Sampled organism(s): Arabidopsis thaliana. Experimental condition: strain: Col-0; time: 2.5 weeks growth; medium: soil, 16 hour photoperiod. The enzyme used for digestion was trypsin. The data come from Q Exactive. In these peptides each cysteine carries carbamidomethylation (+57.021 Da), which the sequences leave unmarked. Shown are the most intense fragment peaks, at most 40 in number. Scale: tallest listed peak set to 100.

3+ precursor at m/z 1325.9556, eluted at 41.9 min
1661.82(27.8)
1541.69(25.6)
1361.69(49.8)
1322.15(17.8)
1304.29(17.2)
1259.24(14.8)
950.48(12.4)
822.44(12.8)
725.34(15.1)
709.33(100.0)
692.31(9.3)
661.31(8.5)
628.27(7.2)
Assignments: [(709.33, "y6"), (1361.69, "y12"), (1661.82, "y15"), (1541.69, "b14"), (822.44, "y7"), (950.48, "y8"), (692.31, "y6-NH3")]
First choice: M[Oxidation]GGTTQYTVNNQMVNATLM[Oxidation]NIADNPTNVQLPGMYNK
How sure: 0.25
Other possibilities: MGGTTQYTVNNQM[Oxidation]VNATLM[Oxidation]NIADNPTNVQLPGMYNK - 0.20; M[Oxidation]GGTTQYTVNNQM[Oxidation]VNATLMNIADNPTNVQLPGMYNK - 0.10; none of these - 0.45
Positional isomers that this scan does not fully resolve.
Observed mass: 3974.845 Da